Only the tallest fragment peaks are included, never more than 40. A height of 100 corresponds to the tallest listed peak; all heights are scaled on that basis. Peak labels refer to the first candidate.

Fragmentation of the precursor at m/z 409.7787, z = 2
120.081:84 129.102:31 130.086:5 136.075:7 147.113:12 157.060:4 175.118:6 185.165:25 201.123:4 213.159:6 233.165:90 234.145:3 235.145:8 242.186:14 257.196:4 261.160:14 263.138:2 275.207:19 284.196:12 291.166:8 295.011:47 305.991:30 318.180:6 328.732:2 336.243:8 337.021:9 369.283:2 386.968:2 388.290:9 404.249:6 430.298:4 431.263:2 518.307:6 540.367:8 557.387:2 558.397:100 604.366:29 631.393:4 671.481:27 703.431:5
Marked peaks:
147.113  y1
275.207  y2
388.290  y3
558.397  y5
671.481  y6
336.243  y6^2
261.160  b2
318.180  b3
431.263  b4
129.102  y1-H2O
130.086  y1-NH3
257.196  y2-H2O
233.165  a2
242.186  int IK
284.196  int LGL
120.081  immonium F
Rank 1: FLGLIKK
Confidence: 0.70
Not ruled out: FLGLLKK, 0.25
I/L variants: identical fragment masses.

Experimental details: Sampled organism(s): Homo sapiens. Proteolysis was carried out with trypsin. Precursors were fragmented using HCD.